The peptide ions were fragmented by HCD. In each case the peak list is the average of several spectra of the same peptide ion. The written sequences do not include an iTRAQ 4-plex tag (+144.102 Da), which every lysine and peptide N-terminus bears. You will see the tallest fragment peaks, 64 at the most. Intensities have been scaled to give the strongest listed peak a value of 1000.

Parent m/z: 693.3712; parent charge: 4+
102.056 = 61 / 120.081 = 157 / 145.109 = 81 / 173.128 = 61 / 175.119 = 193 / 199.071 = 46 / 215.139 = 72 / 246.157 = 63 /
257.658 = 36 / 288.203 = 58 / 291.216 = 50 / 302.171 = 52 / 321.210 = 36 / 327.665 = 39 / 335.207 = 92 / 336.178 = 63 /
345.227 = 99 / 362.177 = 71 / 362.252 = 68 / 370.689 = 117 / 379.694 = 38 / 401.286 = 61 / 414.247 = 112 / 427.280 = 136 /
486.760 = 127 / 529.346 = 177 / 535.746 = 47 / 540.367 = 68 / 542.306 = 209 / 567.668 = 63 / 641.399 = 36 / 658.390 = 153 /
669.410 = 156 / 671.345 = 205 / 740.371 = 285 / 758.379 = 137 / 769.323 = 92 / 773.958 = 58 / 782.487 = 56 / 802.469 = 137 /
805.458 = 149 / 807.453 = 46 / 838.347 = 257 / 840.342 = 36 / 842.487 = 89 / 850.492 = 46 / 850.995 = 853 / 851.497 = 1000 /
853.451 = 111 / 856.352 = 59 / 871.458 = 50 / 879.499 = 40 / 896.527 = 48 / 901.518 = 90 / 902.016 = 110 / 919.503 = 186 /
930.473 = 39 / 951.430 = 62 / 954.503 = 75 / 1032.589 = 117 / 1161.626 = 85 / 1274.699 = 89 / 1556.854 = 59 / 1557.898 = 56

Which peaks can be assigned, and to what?
175.119 y1; 288.203 y2; 401.286 y3; 529.346 y4; 658.390 y5; 805.458 y6; 919.503 y7; 1032.589 y8; 1161.626 y9; 1274.699 y10; 773.958 y11²⁺; 802.469 y12²⁺; 850.995 y13²⁺; 567.668 y13³⁺; 901.518 y14²⁺; 246.157 b1; 345.227 b2; 769.323 b5; 856.352 b6; 842.487 y13-NH3²⁺; 414.247 b3-H3PO4; 542.306 b4-H3PO4; 671.345 b5-H3PO4; 758.379 b6-H3PO4; 838.347 b6-H2O; 871.458 b7-H3PO4; 951.430 b7-H2O; 740.371 b11-NH3²⁺; 215.139 int LT; 302.171 int SLT; 427.280 int PGK; 540.367 int PGKL; 669.410 int PGKLE; 782.487 int PGKLEI; 102.056 E immonium; 120.081 F immonium; 145.109 cleaved tag; 851.497 y13²⁺ isotope; 902.016 y14²⁺ isotope

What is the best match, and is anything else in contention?
#1 TVS(+79.97)QESLTPGKLEINFEQLLR (confidence 0.99)

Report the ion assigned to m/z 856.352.
You are looking at b6 at m/z 856.352, which corresponds to the first 6 residues (TVSQES), charge 1+.

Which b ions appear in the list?
b1, b2, b5 and b6.

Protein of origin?
Nexilin (Nexn, Q7TPW1), residues 294 to 314.